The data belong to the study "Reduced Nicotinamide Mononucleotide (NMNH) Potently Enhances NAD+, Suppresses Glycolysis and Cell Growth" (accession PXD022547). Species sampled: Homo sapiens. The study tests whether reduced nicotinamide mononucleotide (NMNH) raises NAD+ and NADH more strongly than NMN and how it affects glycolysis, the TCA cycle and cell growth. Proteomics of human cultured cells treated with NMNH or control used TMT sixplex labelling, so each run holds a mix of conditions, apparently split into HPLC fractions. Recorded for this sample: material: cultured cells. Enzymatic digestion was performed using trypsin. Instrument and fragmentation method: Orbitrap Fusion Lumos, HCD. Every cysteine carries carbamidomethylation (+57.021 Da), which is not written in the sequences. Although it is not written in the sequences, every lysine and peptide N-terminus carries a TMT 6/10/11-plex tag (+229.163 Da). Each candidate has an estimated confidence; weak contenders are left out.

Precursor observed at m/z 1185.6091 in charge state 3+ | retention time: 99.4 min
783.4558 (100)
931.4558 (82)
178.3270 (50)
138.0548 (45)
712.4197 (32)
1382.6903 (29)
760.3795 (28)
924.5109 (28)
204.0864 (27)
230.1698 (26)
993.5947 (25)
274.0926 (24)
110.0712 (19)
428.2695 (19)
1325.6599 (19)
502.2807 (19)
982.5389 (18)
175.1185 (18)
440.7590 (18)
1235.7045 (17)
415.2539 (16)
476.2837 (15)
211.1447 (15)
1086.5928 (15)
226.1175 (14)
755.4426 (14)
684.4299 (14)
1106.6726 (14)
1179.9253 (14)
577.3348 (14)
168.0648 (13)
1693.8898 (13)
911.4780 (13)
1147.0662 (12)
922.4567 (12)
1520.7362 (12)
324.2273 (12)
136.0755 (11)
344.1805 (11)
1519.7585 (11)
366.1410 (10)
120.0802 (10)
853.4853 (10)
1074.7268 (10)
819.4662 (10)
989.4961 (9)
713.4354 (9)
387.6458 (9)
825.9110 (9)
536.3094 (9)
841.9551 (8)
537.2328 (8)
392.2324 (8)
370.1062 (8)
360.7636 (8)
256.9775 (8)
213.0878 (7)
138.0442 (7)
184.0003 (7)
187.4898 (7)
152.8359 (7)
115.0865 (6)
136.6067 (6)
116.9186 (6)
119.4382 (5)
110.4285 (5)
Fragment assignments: 110.0712 = imm(H), 136.0755 = imm(Y), 175.1185 = y1, 211.1447 = PL internal, 213.0878 = DP internal, 230.1698 = intact tag, 324.2273 = PLL internal, 344.1805 = LET internal, 415.2539 = b2, 476.2837 = y4, 502.2807 = b3, 577.3348 = y5, 712.4197 = b5, 760.3795 = y14 2+, 783.4558 = b6, 853.4853 = y7, 922.4567 = y18-H2O 2+, 924.5109 = y8, 931.4558 = y18 2+, 993.5947 = b8, 1106.6726 = b9, 1179.9253 = precursor-NH3 3+, 1235.7045 = b10, 1325.6599 = y12, 1382.6903 = y13, 1519.7585 = y14, 1693.8898 = b14
Best hit: GQSPLAPLLETLEDPSASHGGQTDAYLTLTSR (prob. 99%)
Error: -1.4 ppm
Matched intensity: 55%
Bond coverage: 16 of 31
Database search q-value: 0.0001
Protein's organism: Homo sapiens
Precursor neutral mass: 3553.805 Da
Residues whose order the peaks leave open: G1-Q2, P4-L5, P7-L8, T11-D14, P15-S18, G21-D24, Y26-L27, L29-S31